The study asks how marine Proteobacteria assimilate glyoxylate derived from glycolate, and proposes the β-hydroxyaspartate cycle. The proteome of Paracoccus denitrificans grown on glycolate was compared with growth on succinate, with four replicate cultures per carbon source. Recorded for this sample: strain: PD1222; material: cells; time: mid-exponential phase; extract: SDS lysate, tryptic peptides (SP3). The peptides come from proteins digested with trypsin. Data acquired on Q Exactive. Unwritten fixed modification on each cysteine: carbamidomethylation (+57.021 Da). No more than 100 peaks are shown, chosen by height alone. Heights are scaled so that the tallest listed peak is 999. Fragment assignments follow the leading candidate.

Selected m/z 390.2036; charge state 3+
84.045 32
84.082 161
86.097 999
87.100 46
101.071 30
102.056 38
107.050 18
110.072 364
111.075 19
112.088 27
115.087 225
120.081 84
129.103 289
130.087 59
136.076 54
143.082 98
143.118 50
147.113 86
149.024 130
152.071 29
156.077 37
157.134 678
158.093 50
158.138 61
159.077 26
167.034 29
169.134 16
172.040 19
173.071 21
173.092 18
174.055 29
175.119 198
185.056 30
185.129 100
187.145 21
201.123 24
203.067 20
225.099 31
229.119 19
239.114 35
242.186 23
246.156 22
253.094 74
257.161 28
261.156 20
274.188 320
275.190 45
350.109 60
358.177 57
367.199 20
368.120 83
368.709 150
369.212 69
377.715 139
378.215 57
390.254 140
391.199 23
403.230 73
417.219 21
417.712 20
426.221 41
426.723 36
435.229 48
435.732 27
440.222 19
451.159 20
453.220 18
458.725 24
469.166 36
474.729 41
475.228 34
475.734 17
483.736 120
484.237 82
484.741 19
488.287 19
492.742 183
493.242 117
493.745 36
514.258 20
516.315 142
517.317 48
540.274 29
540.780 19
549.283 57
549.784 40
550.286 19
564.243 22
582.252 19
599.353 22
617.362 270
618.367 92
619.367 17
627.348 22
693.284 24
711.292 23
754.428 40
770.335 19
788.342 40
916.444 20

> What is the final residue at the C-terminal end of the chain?
Arginine, i.e. R.

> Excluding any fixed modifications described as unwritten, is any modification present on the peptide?
None to report.

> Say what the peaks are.
Imm-E-H2O at 84.045 | Imm-L/I at 86.097 | Imm-L/I iso1 at 87.100 | Imm-E at 102.056 | Imm-H at 110.072 | Imm-H iso1 at 111.075 | Imm-R-NH3 at 112.088 | a2+ at 157.134 | y1-NH3+ at 158.093 | a2+ iso1 at 158.138 | y1+ at 175.119 | b2+ at 185.129 | int(LD-CO) at 201.123 | int(DH-CO) at 225.099 | int(LD) at 229.119 | int(HT) at 239.114 | int(DH) at 253.094 | y2-NH3+ at 257.161 | y2+ at 274.188 | y2+ iso1 at 275.190 | int(DDH) at 368.120 | y6-H2O++ at 368.709 | y6-H2O++ iso1 at 369.212 | y6++ at 377.715 | y6++ iso1 at 378.215 | y3+ at 403.230 | y7-H2O++ at 426.221 | y7-H2O++ iso1 at 426.723 | y7++ at 435.229 | y7++ iso1 at 435.732 | int(DDHT) at 469.166 | y8-H2O++ at 483.736 | y8-H2O++ iso1 at 484.237 | y8-H2O++ iso2 at 484.741 | y8++ at 492.742 | y8++ iso1 at 493.242 | y8++ iso2 at 493.745 | y4+ at 516.315 | y4+ iso1 at 517.317 | y9-H2O++ at 540.274 | y9-H2O++ iso1 at 540.780 | y9++ at 549.283 | y9++ iso1 at 549.784 | y9++ iso2 at 550.286 | y5-H2O+ at 599.353 | y5+ at 617.362 | y5+ iso1 at 618.367 | y5+ iso2 at 619.367 | y6+ at 754.428

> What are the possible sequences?
ALDDHTLEVR, 99%

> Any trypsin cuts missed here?
No site was missed.

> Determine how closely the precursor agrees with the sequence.
The error is +0.5 ppm, given a calculated m/z of 390.2034.

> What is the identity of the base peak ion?
The ion Imm-L/I accounts for m/z 86.097: the immonium ion of leucine or isoleucine.